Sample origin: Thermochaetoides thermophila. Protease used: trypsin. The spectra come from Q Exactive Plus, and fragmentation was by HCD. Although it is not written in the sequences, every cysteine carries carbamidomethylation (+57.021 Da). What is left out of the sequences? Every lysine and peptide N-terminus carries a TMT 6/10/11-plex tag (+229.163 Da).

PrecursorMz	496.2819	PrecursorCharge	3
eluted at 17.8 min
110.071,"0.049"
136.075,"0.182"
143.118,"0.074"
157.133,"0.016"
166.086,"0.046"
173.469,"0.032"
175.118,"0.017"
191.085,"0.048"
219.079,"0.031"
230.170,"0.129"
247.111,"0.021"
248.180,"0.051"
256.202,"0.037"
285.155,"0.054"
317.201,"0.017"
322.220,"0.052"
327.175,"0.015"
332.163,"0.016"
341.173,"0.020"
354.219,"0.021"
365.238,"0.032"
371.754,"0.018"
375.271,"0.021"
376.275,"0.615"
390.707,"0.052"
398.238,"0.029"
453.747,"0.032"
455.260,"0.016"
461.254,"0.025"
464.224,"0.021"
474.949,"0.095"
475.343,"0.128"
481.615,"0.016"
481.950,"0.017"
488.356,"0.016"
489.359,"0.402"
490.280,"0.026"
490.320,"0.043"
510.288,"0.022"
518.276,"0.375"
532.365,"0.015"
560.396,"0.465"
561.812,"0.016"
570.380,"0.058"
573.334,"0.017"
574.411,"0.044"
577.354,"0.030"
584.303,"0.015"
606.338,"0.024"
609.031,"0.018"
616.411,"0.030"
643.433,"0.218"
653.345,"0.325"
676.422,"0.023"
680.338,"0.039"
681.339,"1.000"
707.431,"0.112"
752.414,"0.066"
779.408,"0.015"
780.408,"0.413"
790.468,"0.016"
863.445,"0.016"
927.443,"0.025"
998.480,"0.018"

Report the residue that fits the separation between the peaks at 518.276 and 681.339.
The gap is 163.063, which matches tyrosine (Y), residue mass 163.063.

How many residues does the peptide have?
A total of 10 residues.

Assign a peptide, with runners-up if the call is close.
SSGGYVM[Oxidation]ALK
Certainty: 99%

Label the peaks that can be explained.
{"136.075": "immonium Y", "191.085": "internal M[Oxidation]A-CO", "219.079": "internal M[Oxidation]A", "230.170": "intact tag", "247.111": "internal VM[Oxidation]", "317.201": "b1", "322.220": "y4-CH4SO++", "332.163": "internal M[Oxidation]AL", "354.219": "y4++", "376.275": "y1", "461.254": "b3", "474.949": "precursor-CH4SO+++", "489.359": "y2", "490.280": "precursor-H2O+++", "518.276": "b4", "560.396": "y3", "643.433": "y4-CH4SO", "653.345": "a5", "681.339": "b5", "707.431": "y4", "752.414": "a6", "780.408": "b6", "863.445": "b7-CH4SO", "927.443": "b7", "998.480": "b8"}

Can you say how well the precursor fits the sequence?
m/z (calc) = 496.2828; error = -1.9 ppm.

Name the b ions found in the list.
b1, b3, b4, b5, b6, b7 and b8.

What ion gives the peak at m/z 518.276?
mz=518.276; ion=b4; description=the first 4 residues (SSGG), charge 1+